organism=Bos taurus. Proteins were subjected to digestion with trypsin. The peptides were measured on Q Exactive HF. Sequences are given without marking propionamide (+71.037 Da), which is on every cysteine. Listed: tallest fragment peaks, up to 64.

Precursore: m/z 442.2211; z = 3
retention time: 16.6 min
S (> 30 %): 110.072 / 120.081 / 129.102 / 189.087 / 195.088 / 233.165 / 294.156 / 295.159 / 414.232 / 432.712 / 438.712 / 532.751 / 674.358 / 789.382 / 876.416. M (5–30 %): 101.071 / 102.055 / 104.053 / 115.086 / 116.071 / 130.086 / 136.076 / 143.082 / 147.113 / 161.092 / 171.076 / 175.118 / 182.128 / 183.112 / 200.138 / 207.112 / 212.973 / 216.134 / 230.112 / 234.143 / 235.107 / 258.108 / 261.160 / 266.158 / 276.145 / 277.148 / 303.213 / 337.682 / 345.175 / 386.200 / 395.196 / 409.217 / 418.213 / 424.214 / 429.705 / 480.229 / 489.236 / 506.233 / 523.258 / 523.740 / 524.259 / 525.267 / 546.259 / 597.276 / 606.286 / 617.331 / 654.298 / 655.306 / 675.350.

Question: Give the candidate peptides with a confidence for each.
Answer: {"IFSTSN(deam)GGQERK": "99%"}

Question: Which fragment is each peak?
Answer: y1 147.113 | y2 303.213 | y5 617.331 | y6 674.358 | y6²⁺ 337.682 | y7 789.382 | y7²⁺ 395.196 | y8 876.416 | y8²⁺ 438.712 | y9²⁺ 489.236 | y10²⁺ 532.751 | y11²⁺ 606.286 | b2 261.160 | y1-H2O 129.102 | y1-NH3 130.086 | y8-H2O²⁺ 429.705 | y9-H2O²⁺ 480.229 | y11-H2O²⁺ 597.276 | a2 233.165 | internal ST-CO 161.092 | internal ST-H2O 171.076 | internal ST 189.087 | internal FS-CO 207.112 | internal QE-CO 230.112 | internal FS 235.107 | internal QE 258.108 | immonium Q 101.071 | immonium E 102.055 | immonium F 120.081